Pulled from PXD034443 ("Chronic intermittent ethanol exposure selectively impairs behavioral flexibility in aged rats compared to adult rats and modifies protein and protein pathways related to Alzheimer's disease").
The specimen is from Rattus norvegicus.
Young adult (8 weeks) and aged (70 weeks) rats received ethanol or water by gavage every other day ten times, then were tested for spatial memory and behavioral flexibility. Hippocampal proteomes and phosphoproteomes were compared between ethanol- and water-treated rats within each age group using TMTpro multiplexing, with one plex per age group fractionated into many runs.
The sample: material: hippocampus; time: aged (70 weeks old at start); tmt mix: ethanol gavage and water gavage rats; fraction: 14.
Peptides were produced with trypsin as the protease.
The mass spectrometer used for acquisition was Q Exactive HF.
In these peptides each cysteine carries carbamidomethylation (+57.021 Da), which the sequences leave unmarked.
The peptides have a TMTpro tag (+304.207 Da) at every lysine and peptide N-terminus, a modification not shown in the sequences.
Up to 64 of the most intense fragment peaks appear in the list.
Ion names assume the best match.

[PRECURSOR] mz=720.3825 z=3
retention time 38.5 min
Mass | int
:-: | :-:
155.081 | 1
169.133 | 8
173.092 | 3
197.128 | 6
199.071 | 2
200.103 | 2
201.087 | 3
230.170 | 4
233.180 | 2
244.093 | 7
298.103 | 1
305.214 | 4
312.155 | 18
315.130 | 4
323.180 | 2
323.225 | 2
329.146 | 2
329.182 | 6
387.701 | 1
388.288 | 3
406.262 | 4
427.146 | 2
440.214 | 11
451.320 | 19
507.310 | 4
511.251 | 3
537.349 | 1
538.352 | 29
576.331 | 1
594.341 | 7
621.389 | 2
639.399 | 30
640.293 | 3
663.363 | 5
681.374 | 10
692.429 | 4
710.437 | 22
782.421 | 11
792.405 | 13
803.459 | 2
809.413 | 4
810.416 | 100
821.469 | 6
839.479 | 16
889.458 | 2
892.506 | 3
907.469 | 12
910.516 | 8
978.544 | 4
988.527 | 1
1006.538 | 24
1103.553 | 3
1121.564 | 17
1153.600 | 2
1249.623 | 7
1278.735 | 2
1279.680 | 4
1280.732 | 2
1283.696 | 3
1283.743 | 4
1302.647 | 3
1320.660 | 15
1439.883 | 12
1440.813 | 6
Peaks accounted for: 451.320: y1, 538.352: y2, 639.399: y3, 710.437: y4, 839.479: y5, 910.516: y6, 1153.600: y8, 406.262: b1, 507.310: b2, 594.341: b3, 681.374: b4, 810.416: b5, 907.469: b6, 1006.538: b7, 1121.564: b8, 1249.623: b9, 1320.660: b10, 621.389: y3-H2O, 692.429: y4-H2O, 821.469: y5-H2O, 892.506: y6-H2O, 576.331: b3-H2O, 663.363: b4-H2O, 792.405: b5-H2O, 889.458: b6-H2O, 988.527: b7-H2O, 1103.553: b8-H2O, 1302.647: b10-H2O, 782.421: a5, 978.544: a7, 155.081: int(AT-H2O), 169.133: int(PV-CO), 173.092: int(AT), 197.128: int(PV), 200.103: int(QA), 201.087: int(AE), 244.093: int(DQ), 312.155: int(PVD), 315.130: int(DQA), 329.146: int(QAE), 440.214: int(PVDQ), 511.251: int(PVDQA), 640.293: int(PVDQAE), 305.214: whole tag
Ranked matches:
1. TTSSEPVDQAEATSK (confident)
Modifications: only the fixed ones | Monoisotopic mass: 2158.1251 Da | Mass error: +0.3 ppm | From protein: Pre-mRNA-splicing regulator WTAP (Wtap, A0A8I5XW36) | Position in protein: 254-268 | Taxon: Rattus norvegicus